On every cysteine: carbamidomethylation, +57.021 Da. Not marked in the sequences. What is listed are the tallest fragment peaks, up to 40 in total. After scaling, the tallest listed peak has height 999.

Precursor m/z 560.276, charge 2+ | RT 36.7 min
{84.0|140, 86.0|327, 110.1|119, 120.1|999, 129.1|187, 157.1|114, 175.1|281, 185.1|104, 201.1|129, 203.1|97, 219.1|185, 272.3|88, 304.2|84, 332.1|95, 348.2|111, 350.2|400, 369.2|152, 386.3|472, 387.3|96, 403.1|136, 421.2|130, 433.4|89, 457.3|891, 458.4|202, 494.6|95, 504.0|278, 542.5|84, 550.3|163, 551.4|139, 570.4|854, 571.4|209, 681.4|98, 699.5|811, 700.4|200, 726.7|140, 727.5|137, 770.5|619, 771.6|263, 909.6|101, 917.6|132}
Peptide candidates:
- SDFAEIAPNR - 0.99
Chemical formula: C48H74N14O17
Intensity explained: 78%
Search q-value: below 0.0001
Protein: Cupin domain-containing protein (TGME49_213040, S8F8V9)
Residues: 482-491
Stretches of unproven order: S1-D2, P8-R10
Ions assigned:
mz,ion
120.1,F immonium
457.3,y(4)
570.4,y(5)
699.5,y(6)
770.5,y(7)
386.3,y(3)
350.2,b(3)
86.0,L/I immonium
175.1,a(2) or y(1)
771.6,y(7) isotope
571.4,y(5) isotope
458.4,y(4) isotope
700.4,y(6) isotope
550.3,b(5)
369.2,y(3)-NH3
917.6,y(8)
421.2,b(4)
157.1,y(1)-H2O
185.1,b(2)-H2O
681.4,y(6)-H2O
203.1,b(2)
387.3,y(3) isotope
332.1,b(3)-H2O
272.3,y(2)-NH3

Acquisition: Sample: Toxoplasma gondii. Digestion protease: trypsin. The spectra were recorded on Orbitrap Eclipse. Low-resolution MS/MS; allow 0.5 m/z on fragment masses.